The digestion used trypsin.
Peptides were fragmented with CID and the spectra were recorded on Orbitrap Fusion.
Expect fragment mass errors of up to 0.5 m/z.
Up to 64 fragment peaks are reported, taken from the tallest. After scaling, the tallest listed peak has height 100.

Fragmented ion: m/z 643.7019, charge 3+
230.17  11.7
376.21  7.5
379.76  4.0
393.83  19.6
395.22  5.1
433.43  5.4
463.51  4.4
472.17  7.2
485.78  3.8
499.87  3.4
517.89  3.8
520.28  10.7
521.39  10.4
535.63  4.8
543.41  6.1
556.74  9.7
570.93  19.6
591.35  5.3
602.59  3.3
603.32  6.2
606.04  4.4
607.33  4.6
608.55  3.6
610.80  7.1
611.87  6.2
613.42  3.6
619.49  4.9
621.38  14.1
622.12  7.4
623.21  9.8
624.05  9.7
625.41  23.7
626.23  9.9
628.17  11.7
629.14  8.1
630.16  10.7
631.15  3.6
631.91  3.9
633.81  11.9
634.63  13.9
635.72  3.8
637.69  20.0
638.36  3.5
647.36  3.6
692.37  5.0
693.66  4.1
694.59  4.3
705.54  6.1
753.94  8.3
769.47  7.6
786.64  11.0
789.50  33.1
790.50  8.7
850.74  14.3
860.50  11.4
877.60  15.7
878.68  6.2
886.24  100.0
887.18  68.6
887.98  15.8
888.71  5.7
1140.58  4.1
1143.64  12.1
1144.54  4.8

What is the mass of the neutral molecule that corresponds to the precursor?
Neutral mass: 1928.084 Da; formula: (m/z − 1.00728) × 3.

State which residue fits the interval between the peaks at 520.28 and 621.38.
Measured gap 101.10 versus residue mass 101.05: a match to threonine (T).

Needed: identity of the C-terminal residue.
Lysine, symbol K.

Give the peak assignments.
y1 +K[+229.1629] at 376.21 | y3 +GS at 520.28 | y4 +T at 621.38 | y5 +A at 692.37 | y6 +P at 789.50 | y6^2 at 395.22 | y7 +A at 860.50 | y10 +PSV at 1143.64 | b3 +[+229.1629]-GGQ at 472.17 | b4 +A at 543.41 | b6^2 +SR at 393.83 | b8^2 +PS at 485.78 | b10 +VA at 1140.58 | b10^2 at 570.93 | b11^2 +P at 619.49 | b13^2 +AT at 705.54 | y4-H2O at 603.32 | precursor-H2O^3 at 637.69 | y6 M+1 at 790.50 | y10 M+1 at 1144.54

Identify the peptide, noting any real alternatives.
  [+229.1629]-GGQASRPSVAPATGSK[+229.1629] [99%]